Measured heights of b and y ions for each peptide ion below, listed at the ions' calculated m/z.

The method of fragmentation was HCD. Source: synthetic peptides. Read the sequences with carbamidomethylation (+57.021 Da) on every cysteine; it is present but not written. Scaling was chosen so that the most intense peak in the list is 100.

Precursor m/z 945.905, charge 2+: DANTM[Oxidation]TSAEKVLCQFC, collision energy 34
* 179.048 [100] y1+
* 187.071 [17] b2+
* 301.114 [11] b3+
* 326.117 [73] y2+
* 402.162 [24] b4+
* 454.175 [11] y3+
* 533.229 [3] b10++
* 549.197 [4] b5+
* 614.206 [15] y4+
* 727.290 [3] y5+
* 826.359 [3] y6+
* 937.357 [4] b9+
* 954.454 [11] y7+
* 1083.496 [11] y8+
* 1154.533 [5] y9+
* 1164.520 [19] b11+
* 1241.565 [7] y10+
* 1277.604 [8] b12+
* 1342.613 [8] y11+

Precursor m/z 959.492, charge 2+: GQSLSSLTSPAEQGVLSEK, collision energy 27
* 147.113 [5] y1+
* 186.087 [11] b2+
* 273.119 [21] b3+
* 276.155 [3] y2+
* 363.187 [18] y3+
* 386.203 [7] b4+
* 473.235 [9] b5+
* 476.271 [17] y4+
* 560.267 [5] b6+
* 575.340 [3] y5+
* 632.361 [16] y6+
* 673.352 [9] b7+
* 760.420 [9] y7+
* 774.399 [8] b8+
* 823.436 [4] y16++
* 861.431 [7] b9+
* 889.463 [6] y8+
* 1057.552 [100] y10+
* 1144.584 [69] y11+
* 1245.632 [84] y12+
* 1358.716 [22] y13+
* 1442.712 [3] b15+
* 1445.748 [24] y14+
* 1532.780 [33] y15+
* 1555.796 [3] b16+
* 1645.864 [2] y16+
* 1732.896 [4] y17+

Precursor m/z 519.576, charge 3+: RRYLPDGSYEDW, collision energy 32
* 205.097 [34] y1+
* 320.124 [15] y2+
* 401.222 [66] b6++
* 429.733 [5] b7++
* 473.249 [22] b8++
* 554.780 [19] b9++
* 619.302 [48] b10++
* 676.815 [100] b11++